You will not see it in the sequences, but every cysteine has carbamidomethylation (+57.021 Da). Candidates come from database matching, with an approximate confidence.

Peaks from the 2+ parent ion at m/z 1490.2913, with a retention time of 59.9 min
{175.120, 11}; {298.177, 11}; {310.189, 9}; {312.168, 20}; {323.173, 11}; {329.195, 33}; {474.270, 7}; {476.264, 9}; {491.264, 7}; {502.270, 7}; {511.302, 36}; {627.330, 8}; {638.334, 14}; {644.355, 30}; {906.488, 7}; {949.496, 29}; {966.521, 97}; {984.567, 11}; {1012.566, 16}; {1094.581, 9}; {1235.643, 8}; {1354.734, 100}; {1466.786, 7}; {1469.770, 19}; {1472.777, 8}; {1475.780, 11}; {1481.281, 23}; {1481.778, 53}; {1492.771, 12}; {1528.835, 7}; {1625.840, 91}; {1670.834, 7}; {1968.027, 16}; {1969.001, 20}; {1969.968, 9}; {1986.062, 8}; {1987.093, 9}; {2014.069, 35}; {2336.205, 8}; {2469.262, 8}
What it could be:
#1 (+42.01)-AALGRPFSGLPLSGGSDFLQPPQPAFPGR	fairly high
Modifications: acetylation on the N-terminus
Calculated monoisotopic mass: 2978.5403 Da
Share of listed intensity explained: 87%
Species: Homo sapiens
Neutral mass: 2978.568 Da
What each peak is:
175.120,y1
298.177,b3
312.168,y3-NH3
323.173,internal-QPP
329.195,y3
476.264,y4
491.264,internal-PPQPA
502.270,internal-PFSGL
511.302,b5
627.330,y6-NH3
638.334,internal-PPQPAF
644.355,y6
949.496,y9-NH3
966.521,y9
984.567,a10
1012.566,b10
1094.581,y10
1354.734,y12
1469.770,y13
1481.281,precursor-H2O 2+
1481.778,precursor-NH3 2+
1625.840,b17
1670.834,y16
1968.027,y19
1986.062,a20
2014.069,b20
2336.205,b23
2469.262,y24

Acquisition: Sample: Homo sapiens. Peptides were produced with trypsin as the protease. For these spectra the fragmentation method was HCD.